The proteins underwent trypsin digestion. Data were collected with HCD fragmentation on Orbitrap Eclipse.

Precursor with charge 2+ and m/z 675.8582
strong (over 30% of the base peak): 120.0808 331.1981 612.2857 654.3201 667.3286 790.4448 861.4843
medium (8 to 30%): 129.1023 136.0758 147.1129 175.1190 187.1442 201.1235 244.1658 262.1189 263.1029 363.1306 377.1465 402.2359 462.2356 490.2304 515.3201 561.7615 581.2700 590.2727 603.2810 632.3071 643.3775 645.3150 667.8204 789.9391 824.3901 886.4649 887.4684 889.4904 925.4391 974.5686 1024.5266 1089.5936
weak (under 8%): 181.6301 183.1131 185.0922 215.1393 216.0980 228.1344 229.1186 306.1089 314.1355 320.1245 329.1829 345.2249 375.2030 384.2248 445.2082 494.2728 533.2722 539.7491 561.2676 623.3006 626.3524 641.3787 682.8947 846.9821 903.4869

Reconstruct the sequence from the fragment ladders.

The 2+ precursor ion, m/z 675.8582, has neutral mass 1349.702 Da.

y series, C-terminal residue first, counted from water plus a proton (19.018):
y1 147.1129: +128.0951 = K
y2 244.1658: +97.0529 = P
y3 331.1981: +87.0323 = S
y4 402.2359: +71.0378 = A
y5 515.3201: +113.0842 = L/I
y6 643.3775: +128.0574 = Q
y7 790.4448: +147.0673 = F
y8 861.4843: +71.0395 = A
y9 974.5686: +113.0843 = L/I
y10 1089.5936: +115.0250 = D
From the final y ion to the whole peptide (MH+): 261.12 = maybe F + N; order not shown

b series, read from the N-terminus, beginning at a proton (1.007):
b? 262.1189: +261.1116 = maybe F + N; order not shown
b? 377.1465: +115.0276 = D
b? 490.2304: +113.0839 = L/I
b? 561.2676: +71.0372 = A

That gives {261.1116}DLAFQLASPK; these steps do not settle the rest. Mass does not tell L from I, so L stands for either.

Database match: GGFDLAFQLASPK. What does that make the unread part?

- GGF: calculated 261.111, observed 261.1116
The whole peptide comes to 1349.698 Da, against 1349.702 measured.

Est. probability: 0.99
Ions assigned:
y1	147.1129
y2	244.1658
y3	331.1981
y4	402.2359
y5	515.3201
y6	643.3775
y7	790.4448
y8	861.4843
y9	974.5686
y10	1089.5936
b3	262.1189
b4	377.1465
b5	490.2304
b6	561.2676
y1-H2O	129.1023
y4-H2O	384.2248
y6-NH3	626.3524
a5	462.2356
a6	533.2722
GFD internal	320.1245
Imm-F	120.0808